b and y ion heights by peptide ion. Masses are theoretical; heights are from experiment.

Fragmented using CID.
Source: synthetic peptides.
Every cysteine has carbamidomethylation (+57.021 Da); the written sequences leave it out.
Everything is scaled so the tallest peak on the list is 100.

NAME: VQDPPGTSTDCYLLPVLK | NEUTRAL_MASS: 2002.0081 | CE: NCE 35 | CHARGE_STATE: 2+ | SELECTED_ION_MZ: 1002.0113
830.934/100 "y15++"
456.318/12 "y4"
1547.705/10 "b14"
782.408/5 "y14++"
1308.687/5 "y11"
695.336/3 "b7"
1563.809/3 "y14"
569.402/3 "y5"
1660.861/2 "y15"
1434.621/2 "b13"
1321.536/2 "b12"
1221.655/2 "y10"
1775.888/1 "y16"
1120.607/1 "y9"
682.486/1 "y6"
1409.734/1 "y12"
1466.756/1 "y13"
594.288/1 "b6"
343.161/1 "b3"
952.477/1 "y17++"
883.416/1 "b9"
1743.826/1 "b16"
845.549/1 "y7"
440.214/1 "b4"
1856.910/1 "b17"
537.267/1 "b5"
1005.580/1 "y8"
1158.473/1 "b11"
1644.757/1 "b15"
359.265/1 "y3"
733.882/1 "y13++"
560.807/1 "y9++"
611.331/1 "y10++"

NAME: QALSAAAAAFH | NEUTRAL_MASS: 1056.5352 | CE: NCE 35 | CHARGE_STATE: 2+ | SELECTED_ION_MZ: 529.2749
587.294/100 "y6"
445.219/65 "y4"
745.363/58 "y8"
374.182/48 "y3"
658.331/48 "y7"
516.257/47 "y5"
858.447/34 "y9"
313.187/21 "b3"
303.145/14 "y2"
429.727/12 "y9++"
200.103/11 "b2"
471.256/7 "b5"
684.367/7 "b8"
613.330/6 "b7"
400.219/5 "b4"
373.185/5 "y8++"
156.077/4 "y1"
542.293/4 "b6"
902.473/4 "b10"
755.405/3 "b9"
465.246/2 "y10++"
929.484/1 "y10"
294.150/1 "y6++"

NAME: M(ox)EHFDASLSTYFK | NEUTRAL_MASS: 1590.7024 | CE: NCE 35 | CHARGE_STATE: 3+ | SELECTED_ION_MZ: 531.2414
645.324/100 "y5"
474.200/42 "b8++"
834.309/30 "b7"
417.658/25 "b7++"
558.292/23 "y4"
758.408/18 "y6"
379.708/18 "y6++"
747.277/14 "b6"
457.245/14 "y3"
517.716/12 "b9++"
374.142/11 "b6++"
423.224/9 "y7++"
323.166/8 "y5++"
414.144/8 "b3"
845.440/6 "y7"
947.393/6 "b8"
723.306/6 "b12++"
338.623/5 "b5++"
676.240/4 "b5"
649.772/3 "b11++"
294.181/3 "y2"
916.477/3 "y8"
658.320/2 "y11++"
568.240/2 "b10++"
589.790/1 "y10++"
279.650/1 "y4++"
516.256/1 "y9++"
229.126/1 "y3++"
277.085/1 "b2"
1034.425/1 "b9"
561.213/1 "b4"
281.110/1 "b4++"
1031.504/1 "y9"
1135.472/1 "b10"
1298.536/1 "b11"
1315.632/1 "y11"

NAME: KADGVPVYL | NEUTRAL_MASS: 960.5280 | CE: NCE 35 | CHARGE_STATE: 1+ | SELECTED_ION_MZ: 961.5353
471.256/100 "b5"
830.441/76 "b8"
491.286/67 "y4"
667.377/42 "b7"
295.165/8 "y2"
833.440/8 "y8"
315.166/7 "b3"
647.376/5 "y6"
762.403/5 "y7"
568.309/4 "b6"
590.355/2 "y5"
372.188/2 "b4"
394.234/1 "y3"

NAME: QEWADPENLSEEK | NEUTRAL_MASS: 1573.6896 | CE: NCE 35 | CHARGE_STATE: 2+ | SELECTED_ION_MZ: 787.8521
945.452/100 "y8"
1060.479/36 "y9"
1131.516/16 "y10"
1317.596/14 "y11"
630.252/11 "b5"
659.302/10 "y11++"
492.230/9 "y4"
444.188/5 "b3"
719.357/5 "y6"
258.108/4 "b2"
605.314/3 "y5"
515.225/3 "b4"
1083.474/3 "b9"
473.230/2 "y8++"
848.400/2 "y7"
276.155/2 "y2"
1299.549/2 "b11"
723.823/2 "y12++"
1428.591/1 "b12"
856.347/1 "b7"
405.198/1 "y3"
1170.506/1 "b10"
970.390/1 "b8"
530.743/1 "y9++"
1446.638/1 "y12"
566.262/1 "y10++"
360.182/1 "y6++"

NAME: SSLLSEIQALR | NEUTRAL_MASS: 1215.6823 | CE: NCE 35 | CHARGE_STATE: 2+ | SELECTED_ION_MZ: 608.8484
816.457/100 "y7"
600.383/47 "y5"
929.494/43 "b9"
929.541/43 "y8"
487.299/38 "y4"
288.155/35 "b3"
288.203/35 "y2"
359.240/32 "y3"
730.398/28 "b7"
729.425/27 "y6"
1042.578/25 "b10"
1042.625/25 "y9"
521.816/23 "y9++"
401.239/23 "b4"
858.457/18 "b8"
488.271/17 "b5"
617.314/7 "b6"
175.071/5 "b2"
175.119/5 "y1"
465.274/3 "y8++"
565.332/2 "y10++"
365.216/1 "y6++"
408.732/1 "y7++"
300.695/1 "y5++"
1129.658/1 "y10"

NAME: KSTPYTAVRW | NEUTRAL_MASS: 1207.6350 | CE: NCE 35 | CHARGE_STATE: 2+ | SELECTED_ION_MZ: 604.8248
892.468/100 "y7"
1080.547/50 "y9"
993.515/25 "y8"
502.780/20 "b9++"
497.261/15 "y8++"
446.737/15 "y7++"
632.352/14 "y5"
531.304/11 "y4"
795.415/10 "y6"
317.182/8 "b3"
205.097/7 "y1"
216.134/6 "b2"
361.198/5 "y2"
414.235/5 "b4"
460.267/4 "y3"
398.211/4 "y6++"
1004.552/3 "b9"
848.451/3 "b8"
749.383/2 "b7"
678.346/1 "b6"
289.153/1 "b5++"
375.195/1 "b7++"

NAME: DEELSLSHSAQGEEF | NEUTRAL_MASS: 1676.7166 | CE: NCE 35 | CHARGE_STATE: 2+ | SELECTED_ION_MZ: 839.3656
756.826/100 "b14++"
1197.538/72 "b11"
1383.602/49 "b13"
1069.480/32 "b10"
692.305/26 "b13++"
609.251/15 "y5"
1191.528/14 "y11"
991.412/13 "y9"
481.193/11 "y4"
1254.560/10 "b12"
1104.496/6 "y10"
295.129/6 "y2"
487.203/5 "b4"
911.411/5 "b8"
904.380/5 "y8"
374.119/4 "b3"
627.784/4 "b12++"
574.235/4 "b5"
998.443/4 "b9"
767.321/4 "y7"
599.273/3 "b11++"
774.352/3 "b7"
687.320/3 "b6"
717.331/3 "y13++"
1304.612/3 "y12"
680.289/3 "y6"
424.171/2 "y3"
1512.645/1 "b14"
652.810/1 "y12++"
245.077/1 "b2"
535.243/1 "b10++"
781.852/1 "y14++"
596.267/1 "y11++"
1433.654/1 "y13"
552.751/1 "y10++"
496.209/1 "y9++"
456.209/1 "b8++"
1562.697/1 "y14"

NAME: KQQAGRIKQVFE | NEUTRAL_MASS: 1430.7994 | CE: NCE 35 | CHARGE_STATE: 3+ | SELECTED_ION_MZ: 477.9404
642.880/100 "b11++"
652.359/66 "y11++"
569.346/36 "b10++"
295.129/30 "y2"
588.330/24 "y10++"
519.812/10 "b9++"
148.060/10 "y1"
455.783/8 "b8++"
456.257/8 "b4"
524.301/7 "y9++"
391.735/3 "b7++"
782.463/3 "b7"
335.193/3 "b6++"
257.143/3 "b5++"
257.161/3 "b2"
522.256/3 "y4"
460.272/2 "y7++"
763.435/2 "y6"
394.197/2 "y3"
488.782/2 "y8++"
650.351/1 "y5"
910.558/1 "b8"
1047.595/1 "y9"
669.379/1 "b6"
385.219/1 "b3"
513.278/1 "b5"
976.557/1 "y8"
382.221/1 "y6++"
919.536/1 "y7"